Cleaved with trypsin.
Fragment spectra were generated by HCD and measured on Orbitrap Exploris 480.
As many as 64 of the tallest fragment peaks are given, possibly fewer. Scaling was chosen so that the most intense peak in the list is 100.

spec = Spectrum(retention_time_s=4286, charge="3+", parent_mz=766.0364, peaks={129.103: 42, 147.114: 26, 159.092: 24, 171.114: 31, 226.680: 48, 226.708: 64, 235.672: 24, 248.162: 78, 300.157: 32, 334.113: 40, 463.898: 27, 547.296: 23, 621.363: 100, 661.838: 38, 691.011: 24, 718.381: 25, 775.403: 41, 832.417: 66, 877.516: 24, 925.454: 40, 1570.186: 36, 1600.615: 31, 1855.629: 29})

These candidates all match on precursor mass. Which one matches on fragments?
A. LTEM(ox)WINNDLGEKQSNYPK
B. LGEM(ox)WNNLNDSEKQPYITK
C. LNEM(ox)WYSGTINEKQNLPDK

Option B, LGEM(ox)WNNLNDSEKQPYITK.

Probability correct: 99%
Explained peaks: 147.11 y_1 | 248.16 y_2 | 621.36 y_5 | 877.52 y_7 | 547.30 y_9^2 | 661.84 y_11^2 | 718.38 y_12^2 | 775.40 y_13^2 | 832.42 y_14^2 | 925.45 y_15^2 | 171.11 b_2 | 300.16 b_3 | 129.10 y_1-H2O | 159.09 W immonium